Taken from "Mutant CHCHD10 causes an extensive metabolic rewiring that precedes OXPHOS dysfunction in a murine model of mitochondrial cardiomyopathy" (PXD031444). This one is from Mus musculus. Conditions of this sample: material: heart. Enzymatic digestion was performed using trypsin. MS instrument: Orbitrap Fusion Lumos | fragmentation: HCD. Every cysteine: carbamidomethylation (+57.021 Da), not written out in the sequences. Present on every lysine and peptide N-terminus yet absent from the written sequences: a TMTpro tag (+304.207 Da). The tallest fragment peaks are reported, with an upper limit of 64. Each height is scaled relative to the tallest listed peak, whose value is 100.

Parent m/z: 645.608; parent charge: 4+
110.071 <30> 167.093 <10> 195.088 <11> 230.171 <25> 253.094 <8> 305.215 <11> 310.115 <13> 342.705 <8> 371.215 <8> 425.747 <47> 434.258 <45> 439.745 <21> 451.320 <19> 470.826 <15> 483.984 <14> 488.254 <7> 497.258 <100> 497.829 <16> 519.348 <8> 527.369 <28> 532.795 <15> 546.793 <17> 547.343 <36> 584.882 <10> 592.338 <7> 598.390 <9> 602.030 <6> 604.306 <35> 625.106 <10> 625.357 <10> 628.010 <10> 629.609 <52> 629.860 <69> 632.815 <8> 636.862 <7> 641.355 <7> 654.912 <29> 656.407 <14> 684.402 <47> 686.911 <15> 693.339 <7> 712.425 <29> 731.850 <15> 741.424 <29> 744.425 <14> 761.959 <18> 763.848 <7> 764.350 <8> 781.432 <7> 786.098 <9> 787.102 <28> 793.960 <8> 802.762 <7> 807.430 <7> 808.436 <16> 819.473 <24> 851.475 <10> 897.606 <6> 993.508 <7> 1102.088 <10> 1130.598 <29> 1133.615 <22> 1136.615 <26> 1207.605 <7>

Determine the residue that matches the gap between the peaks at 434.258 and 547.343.
The separation is 113.085, consistent with leucine or isoleucine (L/I) at residue mass 113.084.

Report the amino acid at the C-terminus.
K, lysine.

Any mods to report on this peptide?
Yes. Mods: oxidation on M10.

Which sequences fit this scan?
EIHGHDVDGM(ox)DLGKK (confident)

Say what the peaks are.
y1 (451.320) | y3^2 (470.826) | y4^2 (527.369) | y5^2 (584.882) | y7^2 (686.911) | y8^2 (744.425) | y9^2 (793.960) | y10^2 (851.475) | b1 (434.258) | b2 (547.343) | b3 (684.402) | b3^2 (342.705) | b4 (741.424) | b4^2 (371.215) | b5^2 (439.745) | b6 (993.508) | b6^2 (497.258) | b7^2 (546.793) | b8 (1207.605) | b8^2 (604.306) | b9^2 (632.815) | b11^2 (763.848) | y7-CH4SO^2 (654.912) | y8-CH4SO^2 (712.425) | y9-CH4SO^2 (761.959) | y10-CH4SO^2 (819.473) | b6-H2O^2 (488.254) | a2 (519.348) | a3 (656.407) | prec-CH4SO^4 (629.609) | prec-NH3^4 (641.355) | int(HG-CO) (167.093) | int(HG) (195.088) | int(HD) (253.094) | int(GHD) (310.115) | imm. H (110.071) | tag ion (305.215) | prec-CH4SO^4 isotope (629.860) | b11^2 isotope (764.350)

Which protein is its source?
Myozenin-2 (Myoz2, Q9JJW5), residues 21 to 35.